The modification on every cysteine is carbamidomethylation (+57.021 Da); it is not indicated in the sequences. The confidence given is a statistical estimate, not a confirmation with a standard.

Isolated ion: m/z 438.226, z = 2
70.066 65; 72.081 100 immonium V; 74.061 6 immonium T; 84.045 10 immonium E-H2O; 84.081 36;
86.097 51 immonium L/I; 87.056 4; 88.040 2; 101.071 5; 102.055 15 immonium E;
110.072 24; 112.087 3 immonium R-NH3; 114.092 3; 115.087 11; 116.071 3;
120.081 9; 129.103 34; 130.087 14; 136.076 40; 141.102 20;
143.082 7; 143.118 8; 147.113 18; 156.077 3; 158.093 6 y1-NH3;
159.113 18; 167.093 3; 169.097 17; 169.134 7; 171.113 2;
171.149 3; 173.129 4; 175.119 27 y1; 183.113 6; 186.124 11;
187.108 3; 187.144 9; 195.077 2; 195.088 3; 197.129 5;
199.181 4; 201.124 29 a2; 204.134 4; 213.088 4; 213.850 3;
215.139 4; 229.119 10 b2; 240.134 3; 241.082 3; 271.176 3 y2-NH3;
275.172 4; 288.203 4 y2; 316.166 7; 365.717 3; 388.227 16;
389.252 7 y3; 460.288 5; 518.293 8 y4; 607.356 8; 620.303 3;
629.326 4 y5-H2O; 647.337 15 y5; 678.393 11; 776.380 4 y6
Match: VEEETLR
Confidence: 99%
Mods: none; Elemental formula: C36H62N10O15; Measured neutral mass: 874.437 Da; Order not fixed by the main ion series: none

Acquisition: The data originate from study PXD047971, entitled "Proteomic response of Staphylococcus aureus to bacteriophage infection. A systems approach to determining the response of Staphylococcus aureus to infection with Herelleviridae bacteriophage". Sample source (organism): Staphylococcus aureus. Sample conditions: strain: SA191REV (sequence type 239); material: cells; medium: LB. Proteins were subjected to digestion with trypsin. The spectra were recorded on Q Exactive HF.